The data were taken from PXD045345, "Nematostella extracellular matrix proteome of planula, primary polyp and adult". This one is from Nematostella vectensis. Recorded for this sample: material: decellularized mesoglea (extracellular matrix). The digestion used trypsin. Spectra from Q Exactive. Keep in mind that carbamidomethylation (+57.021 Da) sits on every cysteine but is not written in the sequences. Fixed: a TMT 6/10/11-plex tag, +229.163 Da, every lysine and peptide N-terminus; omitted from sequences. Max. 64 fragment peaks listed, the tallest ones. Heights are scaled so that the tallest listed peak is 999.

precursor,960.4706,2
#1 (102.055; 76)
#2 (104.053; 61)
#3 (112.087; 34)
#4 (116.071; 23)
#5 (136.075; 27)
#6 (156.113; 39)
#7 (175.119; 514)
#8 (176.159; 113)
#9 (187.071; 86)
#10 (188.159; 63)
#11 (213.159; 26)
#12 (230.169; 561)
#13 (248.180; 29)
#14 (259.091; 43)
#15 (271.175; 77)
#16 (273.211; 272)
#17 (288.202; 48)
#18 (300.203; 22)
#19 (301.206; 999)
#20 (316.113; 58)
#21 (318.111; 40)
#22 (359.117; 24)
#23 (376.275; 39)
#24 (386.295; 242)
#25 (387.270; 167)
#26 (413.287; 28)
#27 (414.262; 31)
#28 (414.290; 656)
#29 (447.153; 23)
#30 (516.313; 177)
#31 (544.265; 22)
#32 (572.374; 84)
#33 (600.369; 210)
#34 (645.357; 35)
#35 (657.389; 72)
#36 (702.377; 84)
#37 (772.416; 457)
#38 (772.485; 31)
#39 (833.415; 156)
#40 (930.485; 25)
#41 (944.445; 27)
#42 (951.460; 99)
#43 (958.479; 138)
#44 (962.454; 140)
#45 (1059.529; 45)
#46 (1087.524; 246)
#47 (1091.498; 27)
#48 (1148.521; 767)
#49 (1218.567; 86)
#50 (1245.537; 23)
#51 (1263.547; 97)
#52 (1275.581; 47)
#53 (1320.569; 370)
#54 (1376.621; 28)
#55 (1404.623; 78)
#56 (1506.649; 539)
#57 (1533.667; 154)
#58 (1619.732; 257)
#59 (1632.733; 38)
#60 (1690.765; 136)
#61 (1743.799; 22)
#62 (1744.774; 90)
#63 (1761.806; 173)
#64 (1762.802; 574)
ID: AIWGDGEEMGEEVLR (confidence 99%)
Chemical formula: C80[13C]4H131N20[15N]O28S; Calculated mass: 1918.9298 Da; Precursor mass error: -1.6 ppm; Matched intensity: 85%; Bond coverage: 14 of 14; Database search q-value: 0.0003; Precursor neutral mass: 1918.927 Da
Peak annotations: {"imm. E": 102.055, "imm. M": 104.053, "imm. R-NH3": 112.087, "y1": 175.119, "internal GE": 187.071, "internal VL": 213.159, "tag ion": 230.169, "internal EE": 259.091, "y2-NH3": 271.175, "a1": 273.211, "y2": 288.202, "b1": 301.206, "internal GEE": 316.113, "internal EMG": 318.111, "internal GDGE": 359.117, "a2": 386.295, "y3": 387.270, "b2": 414.290, "internal GEEM": 447.153, "y4": 516.313, "a3": 572.374, "b3": 600.369, "y5": 645.357, "b4": 657.389, "y6": 702.377, "b5": 772.416, "y7": 833.415, "a7": 930.485, "y8-H2O": 944.445, "precursor-H2O²⁺": 951.460, "b7": 958.479, "y8": 962.454, "a8": 1059.529, "b8": 1087.524, "y9": 1091.498, "y10": 1148.521, "b9": 1218.567, "y11-H2O": 1245.537, "y11": 1263.547, "b10": 1275.581, "y12": 1320.569, "b11": 1404.623, "y13": 1506.649, "b12": 1533.667, "y14": 1619.732, "b13": 1632.733}